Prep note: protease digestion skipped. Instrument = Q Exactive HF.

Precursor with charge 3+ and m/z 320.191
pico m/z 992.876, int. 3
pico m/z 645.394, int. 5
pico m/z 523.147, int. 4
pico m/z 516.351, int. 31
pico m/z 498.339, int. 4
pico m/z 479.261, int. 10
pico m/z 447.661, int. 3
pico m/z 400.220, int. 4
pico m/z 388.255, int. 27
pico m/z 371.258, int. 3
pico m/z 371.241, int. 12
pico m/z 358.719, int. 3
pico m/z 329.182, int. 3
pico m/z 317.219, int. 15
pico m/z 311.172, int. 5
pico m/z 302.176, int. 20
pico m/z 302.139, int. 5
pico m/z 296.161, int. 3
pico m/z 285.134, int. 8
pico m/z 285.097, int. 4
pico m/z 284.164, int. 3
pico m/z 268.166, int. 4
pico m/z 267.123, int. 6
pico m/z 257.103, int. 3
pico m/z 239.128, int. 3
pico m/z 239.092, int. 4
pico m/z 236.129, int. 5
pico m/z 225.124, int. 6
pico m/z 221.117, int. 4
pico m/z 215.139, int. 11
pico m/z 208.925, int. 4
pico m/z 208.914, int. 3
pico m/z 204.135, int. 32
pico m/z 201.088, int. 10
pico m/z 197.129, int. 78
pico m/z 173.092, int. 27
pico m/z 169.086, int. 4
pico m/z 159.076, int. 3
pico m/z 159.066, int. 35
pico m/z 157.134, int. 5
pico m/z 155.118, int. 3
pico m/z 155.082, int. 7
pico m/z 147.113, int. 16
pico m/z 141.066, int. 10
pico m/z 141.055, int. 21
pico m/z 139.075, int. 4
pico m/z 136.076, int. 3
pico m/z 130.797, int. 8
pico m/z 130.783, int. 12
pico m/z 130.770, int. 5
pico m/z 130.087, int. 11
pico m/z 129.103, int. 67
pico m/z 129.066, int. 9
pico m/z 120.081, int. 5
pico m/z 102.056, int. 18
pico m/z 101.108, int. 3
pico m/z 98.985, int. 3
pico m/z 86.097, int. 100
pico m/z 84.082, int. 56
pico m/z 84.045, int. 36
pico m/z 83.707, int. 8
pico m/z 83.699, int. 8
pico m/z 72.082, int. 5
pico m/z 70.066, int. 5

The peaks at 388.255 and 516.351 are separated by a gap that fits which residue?
It works out to 128.096, which fits lysine (K) (residue mass 128.095).

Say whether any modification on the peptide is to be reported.
None to report.

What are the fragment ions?
147.11 -> y1 | 204.14 -> y2 | 317.22 -> y3 | 388.26 -> y4 | 516.35 -> y5 | 645.39 -> y6 | 358.72 -> y7 2+ | 129.10 -> y1-H2O | 130.09 -> y1-NH3 | 225.12 -> b2-H2O | 296.16 -> b3-H2O | 102.06 -> a1 | 215.14 -> a2 | 311.17 -> AEK-H2O internal | 329.18 -> AEK internal | 400.22 -> AEKA internal | 84.05 -> Imm-E-H2O | 84.08 -> Imm-K-NH3 | 86.10 -> Imm-L/I | 101.11 -> Imm-K

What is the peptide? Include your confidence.
ELAEKALGK [99%]

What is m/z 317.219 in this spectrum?
The signal at m/z 317.219 is annotated y3: the last 3 residues (LGK), charge 1+.

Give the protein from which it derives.
Heterogeneous nuclear ribonucleoprotein F (HNRNPF, P52597), residues 163 to 171.